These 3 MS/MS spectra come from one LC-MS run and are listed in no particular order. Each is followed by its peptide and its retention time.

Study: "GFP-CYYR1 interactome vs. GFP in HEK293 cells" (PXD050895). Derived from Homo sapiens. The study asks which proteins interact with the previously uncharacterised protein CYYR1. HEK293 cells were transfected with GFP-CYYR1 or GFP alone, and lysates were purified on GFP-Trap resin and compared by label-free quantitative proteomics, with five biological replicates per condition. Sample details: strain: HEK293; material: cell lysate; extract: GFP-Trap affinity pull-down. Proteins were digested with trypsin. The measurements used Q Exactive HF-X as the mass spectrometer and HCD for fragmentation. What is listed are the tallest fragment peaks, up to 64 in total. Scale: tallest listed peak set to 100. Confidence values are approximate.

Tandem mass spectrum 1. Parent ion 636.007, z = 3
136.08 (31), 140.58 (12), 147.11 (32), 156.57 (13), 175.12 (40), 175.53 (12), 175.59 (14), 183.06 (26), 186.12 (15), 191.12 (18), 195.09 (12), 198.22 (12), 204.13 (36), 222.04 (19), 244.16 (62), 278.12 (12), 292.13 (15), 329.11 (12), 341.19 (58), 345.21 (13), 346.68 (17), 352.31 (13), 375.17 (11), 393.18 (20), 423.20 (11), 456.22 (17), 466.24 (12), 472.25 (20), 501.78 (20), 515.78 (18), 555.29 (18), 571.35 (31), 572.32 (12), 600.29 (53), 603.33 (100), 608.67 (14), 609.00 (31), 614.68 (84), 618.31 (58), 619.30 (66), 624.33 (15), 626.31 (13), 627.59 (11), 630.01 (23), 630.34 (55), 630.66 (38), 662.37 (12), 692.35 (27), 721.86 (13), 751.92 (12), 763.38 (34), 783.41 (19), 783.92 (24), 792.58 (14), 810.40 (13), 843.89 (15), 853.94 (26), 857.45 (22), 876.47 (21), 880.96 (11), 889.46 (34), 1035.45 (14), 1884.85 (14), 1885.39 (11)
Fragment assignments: 147.11 is y1 +K; 204.13 is y2 +G; 341.19 is y3 +H; 456.22 is y4 +D; 555.29 is y5 +V; 692.35 is y6 +H; 346.68 is y6++; 763.38 is y7 +A; 876.47 is y8 +I; 853.94 is y15++; 889.46 is y16++ +A; 466.24 is b8++; 515.78 is b9++ +V; 572.32 is b10++ +I; 783.41 is b14++; 186.12 is y2-H2O; 614.68 is precursor-CH4SO+++; 630.01 is precursor-H2O+++; 423.20 is int. AHVD; 783.92 is b14++ isotope
Possible peptides:
1. KANIRNM[Oxidation]SVIAHVDHGK | 0.99
RT: 20.5 min

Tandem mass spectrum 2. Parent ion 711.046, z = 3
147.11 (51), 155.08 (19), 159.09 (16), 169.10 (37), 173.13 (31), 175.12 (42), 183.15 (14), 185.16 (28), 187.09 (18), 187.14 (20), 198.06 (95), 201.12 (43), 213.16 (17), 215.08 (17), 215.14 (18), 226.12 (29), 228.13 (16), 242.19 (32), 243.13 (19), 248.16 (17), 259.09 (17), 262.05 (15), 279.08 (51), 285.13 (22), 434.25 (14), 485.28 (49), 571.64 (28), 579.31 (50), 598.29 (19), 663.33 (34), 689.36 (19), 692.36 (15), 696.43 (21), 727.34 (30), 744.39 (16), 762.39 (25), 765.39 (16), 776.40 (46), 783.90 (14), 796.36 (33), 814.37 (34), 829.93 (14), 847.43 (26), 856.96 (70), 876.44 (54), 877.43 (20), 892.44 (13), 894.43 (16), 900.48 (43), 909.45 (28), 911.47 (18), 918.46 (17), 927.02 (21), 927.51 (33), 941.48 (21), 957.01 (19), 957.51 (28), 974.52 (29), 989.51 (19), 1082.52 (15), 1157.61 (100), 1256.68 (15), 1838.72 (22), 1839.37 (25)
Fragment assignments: 147.11 is y1 +K; 248.16 is y2 +T; 434.25 is y4 +SV; 663.33 is y6 +ND; 762.39 is y7 +V; 876.44 is y8 +N; 989.51 is y9 +I; 1157.61 is y11 +PA; 579.31 is y11++; 1256.68 is y12 +V; 927.02 is y18++; 279.08 is b2 +MM[Oxidation]; 974.52 is b9; 744.39 is y7-H2O; 215.08 is b2-CH4SO
Possible peptides:
1. MM[Oxidation]ANGILKVPAINVNDSVTK | 0.90
2. M[Oxidation]MANGILKVPAINVNDSVTK | 0.10
The fragments leave the site open.
RT: 63.7 min

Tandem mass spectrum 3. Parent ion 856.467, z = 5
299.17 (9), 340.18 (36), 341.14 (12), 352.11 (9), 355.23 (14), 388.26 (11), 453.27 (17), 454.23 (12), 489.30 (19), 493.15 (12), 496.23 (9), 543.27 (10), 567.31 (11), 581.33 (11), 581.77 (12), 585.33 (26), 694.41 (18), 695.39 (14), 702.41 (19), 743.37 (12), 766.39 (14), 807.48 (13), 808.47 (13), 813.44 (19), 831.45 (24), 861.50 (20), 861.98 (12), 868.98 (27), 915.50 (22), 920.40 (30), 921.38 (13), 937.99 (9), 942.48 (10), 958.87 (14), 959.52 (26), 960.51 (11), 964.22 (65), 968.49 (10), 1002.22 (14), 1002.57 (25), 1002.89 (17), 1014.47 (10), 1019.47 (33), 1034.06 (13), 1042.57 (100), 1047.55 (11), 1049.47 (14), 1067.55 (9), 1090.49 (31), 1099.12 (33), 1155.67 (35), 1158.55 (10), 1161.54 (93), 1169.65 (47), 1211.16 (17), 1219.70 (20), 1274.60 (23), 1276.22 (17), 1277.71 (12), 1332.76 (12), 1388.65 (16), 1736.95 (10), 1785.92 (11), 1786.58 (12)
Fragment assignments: 388.26 is y3 +IQK; 489.30 is y4 +T; 702.41 is y6 +NV; 831.45 is y7 +E; 959.52 is y8 +Q; 1169.65 is y10 +PL; 585.33 is y10++; 1736.95 is y15; 868.98 is y15++; 1042.57 is y18++ +PLH; 695.39 is y18+++; 1099.12 is y19++ +L; 1155.67 is y20++ +L; 1219.70 is y21++ +Q; 1276.22 is y22++ +L; 1332.76 is y23++ +L; 964.22 is y25+++ +PE; 1002.22 is y26+++ +N; 543.27 is b5; 920.40 is b8 +FDD; 1019.47 is b9 +V; 1090.49 is b10 +A; 1161.54 is b11 +A; 1274.60 is b12 +I; 1388.65 is b13 +N; 743.37 is b14++ +P; 813.44 is y7-H2O; 942.48 is y8-NH3; 1034.06 is y18-NH3++; 1211.16 is y21-NH3++; 299.17 is int. AIN; 340.18 is int. PEL; 341.14 is int. NPE; 355.23 is int. LLQ; 453.27 is int. PELL; 454.23 is int. INPE; 493.15 is int. DFDD; 581.33 is int. PELLQ; 694.41 is int. PELLQL
Possible peptides:
1. GKEIDFDDVAAINPELLQLLPLHPKDNLPLQENVTIQK | 0.99
RT: 94.4 min